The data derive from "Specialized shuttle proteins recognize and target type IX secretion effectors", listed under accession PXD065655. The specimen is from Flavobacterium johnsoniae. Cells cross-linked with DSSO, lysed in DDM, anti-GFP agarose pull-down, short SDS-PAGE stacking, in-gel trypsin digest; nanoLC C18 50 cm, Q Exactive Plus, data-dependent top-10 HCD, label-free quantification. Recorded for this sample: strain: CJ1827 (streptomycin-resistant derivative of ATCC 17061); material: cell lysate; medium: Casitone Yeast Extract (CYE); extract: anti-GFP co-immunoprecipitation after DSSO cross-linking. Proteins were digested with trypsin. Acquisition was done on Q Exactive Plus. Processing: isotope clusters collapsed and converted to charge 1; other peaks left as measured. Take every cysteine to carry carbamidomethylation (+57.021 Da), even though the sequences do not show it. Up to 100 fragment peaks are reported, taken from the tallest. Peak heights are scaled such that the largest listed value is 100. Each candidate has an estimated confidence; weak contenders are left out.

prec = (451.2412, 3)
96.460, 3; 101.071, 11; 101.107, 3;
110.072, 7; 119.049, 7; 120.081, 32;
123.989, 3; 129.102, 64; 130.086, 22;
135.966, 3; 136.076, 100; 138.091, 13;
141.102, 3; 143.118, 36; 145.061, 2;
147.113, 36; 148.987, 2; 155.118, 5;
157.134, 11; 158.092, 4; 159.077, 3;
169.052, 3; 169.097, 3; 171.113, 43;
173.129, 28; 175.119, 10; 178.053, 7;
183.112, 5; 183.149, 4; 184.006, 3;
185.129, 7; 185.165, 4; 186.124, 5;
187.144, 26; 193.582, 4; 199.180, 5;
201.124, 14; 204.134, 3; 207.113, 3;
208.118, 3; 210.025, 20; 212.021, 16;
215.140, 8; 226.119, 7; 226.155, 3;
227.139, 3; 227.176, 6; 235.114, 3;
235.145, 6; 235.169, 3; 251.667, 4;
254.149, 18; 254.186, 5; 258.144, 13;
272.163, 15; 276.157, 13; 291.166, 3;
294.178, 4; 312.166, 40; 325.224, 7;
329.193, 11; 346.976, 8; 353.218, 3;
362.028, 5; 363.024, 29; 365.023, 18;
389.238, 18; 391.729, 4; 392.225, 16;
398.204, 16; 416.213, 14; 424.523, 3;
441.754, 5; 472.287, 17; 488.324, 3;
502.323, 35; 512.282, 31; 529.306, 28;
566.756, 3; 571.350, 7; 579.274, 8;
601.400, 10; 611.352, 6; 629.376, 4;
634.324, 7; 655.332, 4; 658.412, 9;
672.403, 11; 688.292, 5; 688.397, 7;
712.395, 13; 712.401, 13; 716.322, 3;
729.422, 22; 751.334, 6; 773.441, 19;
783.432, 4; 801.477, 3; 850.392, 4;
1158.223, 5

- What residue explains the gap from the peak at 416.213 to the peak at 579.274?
  Here the gap is 163.061, a match for tyrosine (Y) with its residue mass of 163.063.

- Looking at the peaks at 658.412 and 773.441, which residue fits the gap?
  Gap 115.029: asparagine (N) with deamidation, residue mass 115.027.

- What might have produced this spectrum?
  KGETYN[+0.9840]GVLLEK
How sure: 99%
Other candidates: nothing close

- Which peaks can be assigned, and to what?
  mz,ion
147.11,y1+
276.16,y2+
389.24,y3+
502.32,y4+
251.67,y4++
658.41,y6+
773.44,y7+
186.12,b2+
416.21,b4+
579.27,b5+
751.33,b7+
850.39,b8+
129.10,y1-H2O+
130.09,y1-NH3+
258.14,y2-H2O+
169.10,b2-NH3+
398.20,b4-H2O+
101.11,a1+
136.08,Imm-Y

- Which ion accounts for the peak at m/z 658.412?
  The ion y6+ gives the peak at m/z 658.412; it corresponds to the last 6 residues (GVLLEK), charge 1+.

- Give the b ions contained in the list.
  b2, b4, b5, b7 and b8.

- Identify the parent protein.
  Beta-barrel assembly machine subunit BamA (SAMN05444388_101222, A0A1M5G2H4), residues 322 to 333.

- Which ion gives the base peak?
  The signal at m/z 136.076 is annotated Imm-Y: the immonium ion of tyrosine.